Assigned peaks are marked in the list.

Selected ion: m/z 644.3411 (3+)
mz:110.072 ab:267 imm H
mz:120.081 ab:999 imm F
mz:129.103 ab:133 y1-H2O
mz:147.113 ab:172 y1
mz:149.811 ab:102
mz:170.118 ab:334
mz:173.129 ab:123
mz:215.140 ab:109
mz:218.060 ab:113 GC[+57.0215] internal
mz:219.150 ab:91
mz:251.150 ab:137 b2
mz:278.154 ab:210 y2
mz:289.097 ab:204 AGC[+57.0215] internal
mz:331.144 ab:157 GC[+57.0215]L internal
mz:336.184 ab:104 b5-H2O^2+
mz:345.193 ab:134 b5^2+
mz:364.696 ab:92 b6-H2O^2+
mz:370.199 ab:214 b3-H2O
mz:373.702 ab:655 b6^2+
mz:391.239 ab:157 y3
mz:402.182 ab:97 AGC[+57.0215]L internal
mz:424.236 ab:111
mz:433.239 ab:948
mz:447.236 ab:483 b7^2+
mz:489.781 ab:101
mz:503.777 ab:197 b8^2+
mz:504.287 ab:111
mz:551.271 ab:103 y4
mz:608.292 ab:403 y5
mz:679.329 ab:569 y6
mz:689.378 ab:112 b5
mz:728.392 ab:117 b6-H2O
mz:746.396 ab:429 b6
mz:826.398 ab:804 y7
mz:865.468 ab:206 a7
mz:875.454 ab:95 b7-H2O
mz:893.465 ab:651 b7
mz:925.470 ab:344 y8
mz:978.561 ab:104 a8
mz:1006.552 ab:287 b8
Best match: HLHSK[+86.0368]GFLVFAGC[+57.0215]LMK, good, 90%
Chemical formula: C89H139N23O21S2; Error: +3.0 ppm; Intensity explained: 81%; Bonds covered: 12 of 15; Taxon: Mus musculus; Stretches of unproven order: H1-L2, H3-K5

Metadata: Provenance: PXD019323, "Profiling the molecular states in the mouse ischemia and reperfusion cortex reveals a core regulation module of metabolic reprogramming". Sample: Mus musculus. Digestion protease: trypsin. Fragmentation by HCD; spectra measured on Q Exactive Plus.